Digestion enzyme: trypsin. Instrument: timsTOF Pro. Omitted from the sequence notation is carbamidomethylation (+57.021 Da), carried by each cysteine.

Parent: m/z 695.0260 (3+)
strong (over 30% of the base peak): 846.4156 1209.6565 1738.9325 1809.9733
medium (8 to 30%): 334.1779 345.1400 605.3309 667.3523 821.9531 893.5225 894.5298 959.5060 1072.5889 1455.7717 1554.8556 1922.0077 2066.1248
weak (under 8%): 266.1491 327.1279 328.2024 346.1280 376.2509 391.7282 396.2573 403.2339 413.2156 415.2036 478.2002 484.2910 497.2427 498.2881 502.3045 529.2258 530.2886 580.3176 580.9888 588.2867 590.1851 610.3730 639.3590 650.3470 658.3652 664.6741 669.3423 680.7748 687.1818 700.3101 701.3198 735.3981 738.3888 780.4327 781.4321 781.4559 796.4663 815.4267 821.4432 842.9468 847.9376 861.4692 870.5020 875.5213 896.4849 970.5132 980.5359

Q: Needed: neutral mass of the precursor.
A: 2082.056 Da, from (m/z − 1.00728) × 3.

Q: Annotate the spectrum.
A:
327.1279  b4-H2O
334.1779  int. SVF
345.1400  b4
376.2509  y3
415.2036  y7-NH3^2+
497.2427  b10-H2O^2+
529.2258  b6
605.3309  y10^2+
667.3523  int. PSVFVH
700.3101  int. PEEDTK
821.4432  y14^2+
846.4156  y7
861.4692  y15-NH3^2+
896.4849  y16-H2O^2+
959.5060  y8
1072.5889  y9
1209.6565  y10
1455.7717  y12
1554.8556  y13
1738.9325  y15
1809.9733  y16
1922.0077  y17-NH3

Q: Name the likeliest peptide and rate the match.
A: GSEAPSVFVHLLPEEDTKK
Confidence: 0.99
Alternative assignments: -